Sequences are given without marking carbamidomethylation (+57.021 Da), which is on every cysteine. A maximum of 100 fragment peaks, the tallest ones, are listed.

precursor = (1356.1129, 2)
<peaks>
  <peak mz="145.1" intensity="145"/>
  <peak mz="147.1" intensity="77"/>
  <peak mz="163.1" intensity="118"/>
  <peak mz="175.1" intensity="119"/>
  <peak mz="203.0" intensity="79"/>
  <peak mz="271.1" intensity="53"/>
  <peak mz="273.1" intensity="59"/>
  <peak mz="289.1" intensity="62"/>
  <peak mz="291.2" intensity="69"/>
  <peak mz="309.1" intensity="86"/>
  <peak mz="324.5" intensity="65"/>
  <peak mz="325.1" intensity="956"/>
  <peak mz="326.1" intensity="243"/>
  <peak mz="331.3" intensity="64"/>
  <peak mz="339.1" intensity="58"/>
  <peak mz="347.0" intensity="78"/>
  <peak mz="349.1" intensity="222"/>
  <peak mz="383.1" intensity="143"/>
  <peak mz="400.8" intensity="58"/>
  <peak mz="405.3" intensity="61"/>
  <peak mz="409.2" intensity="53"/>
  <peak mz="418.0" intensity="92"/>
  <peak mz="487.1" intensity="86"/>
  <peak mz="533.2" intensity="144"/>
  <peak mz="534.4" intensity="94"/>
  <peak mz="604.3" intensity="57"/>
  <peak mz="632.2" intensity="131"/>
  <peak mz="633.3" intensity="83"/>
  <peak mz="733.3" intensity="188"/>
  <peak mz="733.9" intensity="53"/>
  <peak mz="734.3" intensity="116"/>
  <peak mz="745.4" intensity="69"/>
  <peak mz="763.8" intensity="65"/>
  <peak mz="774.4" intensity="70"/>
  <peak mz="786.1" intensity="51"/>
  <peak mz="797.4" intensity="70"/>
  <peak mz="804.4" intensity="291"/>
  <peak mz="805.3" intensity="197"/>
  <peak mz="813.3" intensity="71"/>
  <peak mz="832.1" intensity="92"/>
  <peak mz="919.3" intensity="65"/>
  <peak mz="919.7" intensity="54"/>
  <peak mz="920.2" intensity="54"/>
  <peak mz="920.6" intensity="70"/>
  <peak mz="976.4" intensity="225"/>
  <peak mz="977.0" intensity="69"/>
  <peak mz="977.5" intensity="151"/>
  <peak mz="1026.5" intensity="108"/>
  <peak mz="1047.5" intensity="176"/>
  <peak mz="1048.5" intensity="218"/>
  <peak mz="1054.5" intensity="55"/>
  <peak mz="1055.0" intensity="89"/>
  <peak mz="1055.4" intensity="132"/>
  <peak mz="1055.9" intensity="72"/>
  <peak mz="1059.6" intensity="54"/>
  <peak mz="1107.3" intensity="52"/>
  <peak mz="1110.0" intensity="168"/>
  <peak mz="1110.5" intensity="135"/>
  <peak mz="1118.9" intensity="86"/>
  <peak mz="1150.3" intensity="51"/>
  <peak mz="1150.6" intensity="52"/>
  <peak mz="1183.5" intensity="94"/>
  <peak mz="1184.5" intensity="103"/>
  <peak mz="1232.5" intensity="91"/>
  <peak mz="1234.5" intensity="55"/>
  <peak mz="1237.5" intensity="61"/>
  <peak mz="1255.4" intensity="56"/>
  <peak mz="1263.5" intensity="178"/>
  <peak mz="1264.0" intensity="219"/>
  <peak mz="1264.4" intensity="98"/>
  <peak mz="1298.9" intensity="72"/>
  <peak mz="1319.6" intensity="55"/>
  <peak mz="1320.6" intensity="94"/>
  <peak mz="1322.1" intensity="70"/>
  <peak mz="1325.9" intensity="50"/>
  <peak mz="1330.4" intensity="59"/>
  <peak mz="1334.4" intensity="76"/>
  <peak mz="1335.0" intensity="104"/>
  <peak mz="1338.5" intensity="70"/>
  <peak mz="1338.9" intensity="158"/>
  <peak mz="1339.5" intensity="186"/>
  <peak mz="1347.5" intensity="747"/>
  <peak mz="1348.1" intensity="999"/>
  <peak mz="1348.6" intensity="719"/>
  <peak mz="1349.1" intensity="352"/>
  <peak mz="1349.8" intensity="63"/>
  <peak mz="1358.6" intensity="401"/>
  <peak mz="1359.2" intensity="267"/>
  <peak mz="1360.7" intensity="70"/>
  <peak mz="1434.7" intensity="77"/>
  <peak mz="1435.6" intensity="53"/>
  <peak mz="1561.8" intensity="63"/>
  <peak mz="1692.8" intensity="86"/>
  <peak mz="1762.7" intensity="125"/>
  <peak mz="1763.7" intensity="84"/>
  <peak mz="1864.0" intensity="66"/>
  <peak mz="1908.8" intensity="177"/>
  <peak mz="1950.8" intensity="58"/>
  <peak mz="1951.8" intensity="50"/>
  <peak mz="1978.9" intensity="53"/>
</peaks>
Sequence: SVCEQGTSTAEQNSGKQDATVQTER (prob. 0.99)
Precursor error: +0.4 ppm
Intensity explained: 22%
Bonds covered: 15 of 24
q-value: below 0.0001
Observed mass: 2710.211 Da
Order taken from the database: S1-V2, G6-E11, Q12-N13, G15-K16, T23-E24
Assigned peaks: 175.1 [y1]; 347.0 [b3]; 405.3 [y3]; 533.2 [y4]; 604.3 [b5]; 632.2 [y5]; 733.3 [y6]; 745.4 [b7-NH3]; 804.4 [y7]; 832.1 [b8-NH3]; 919.3 [y8]; 1047.5 [y9]; 1054.5 [y20²⁺]; 1118.9 [y21²⁺]; 1150.6 [b11]; 1183.5 [y22²⁺]; 1232.5 [y11]; 1263.5 [y23²⁺]; 1319.6 [y12]; 1347.5 [prec-H2O²⁺]; 1561.8 [y14]; 1950.8 [a19]; 1978.9 [b19]

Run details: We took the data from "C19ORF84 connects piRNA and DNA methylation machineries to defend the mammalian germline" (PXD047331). Sampled organism(s): Mus musculus. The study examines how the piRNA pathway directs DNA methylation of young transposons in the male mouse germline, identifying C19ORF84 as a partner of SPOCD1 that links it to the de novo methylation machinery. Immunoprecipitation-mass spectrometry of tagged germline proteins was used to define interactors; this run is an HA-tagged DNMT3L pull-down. Proteins were digested with trypsin. Acquisition details: instrument Orbitrap Fusion Lumos, fragmentation HCD. Fragment tolerance: 0.5 m/z.